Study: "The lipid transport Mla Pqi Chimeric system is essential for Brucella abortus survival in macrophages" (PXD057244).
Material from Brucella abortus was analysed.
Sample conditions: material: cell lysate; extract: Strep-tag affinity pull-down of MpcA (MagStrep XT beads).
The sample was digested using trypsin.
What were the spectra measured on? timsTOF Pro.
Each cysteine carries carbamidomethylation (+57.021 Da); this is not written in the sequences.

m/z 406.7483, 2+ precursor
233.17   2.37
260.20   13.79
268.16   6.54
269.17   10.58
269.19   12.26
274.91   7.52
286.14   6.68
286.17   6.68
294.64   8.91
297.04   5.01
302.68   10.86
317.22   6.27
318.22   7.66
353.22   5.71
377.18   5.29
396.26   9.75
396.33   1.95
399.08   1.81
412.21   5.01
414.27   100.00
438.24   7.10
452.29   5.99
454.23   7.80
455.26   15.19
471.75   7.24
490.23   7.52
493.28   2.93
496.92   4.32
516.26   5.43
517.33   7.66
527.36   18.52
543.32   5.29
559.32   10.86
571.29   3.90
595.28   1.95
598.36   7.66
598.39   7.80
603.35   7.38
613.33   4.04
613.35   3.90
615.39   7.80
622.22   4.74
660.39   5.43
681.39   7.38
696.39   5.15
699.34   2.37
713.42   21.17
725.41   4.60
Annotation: 260.20 y2 +IK, 317.22 y3 +G, 414.27 y4 +P, 527.36 y5 +I, 598.39 y6 +A, 713.42 y7 +D, 286.14 b3 +VDA, 396.26 y4-H2O, 696.39 y7-NH3, 268.16 int(IPG)
Candidate peptides:
1. VDAIPGIK	near certain
Chemical formula: C37H65N9O11; Calculated monoisotopic mass: 811.4804 Da; Bonds covered: 6 of 7; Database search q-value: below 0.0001; Protein: ABC transporter, permease protein (BruAb1_0837, Q57DT0); Observed mass: 811.482 Da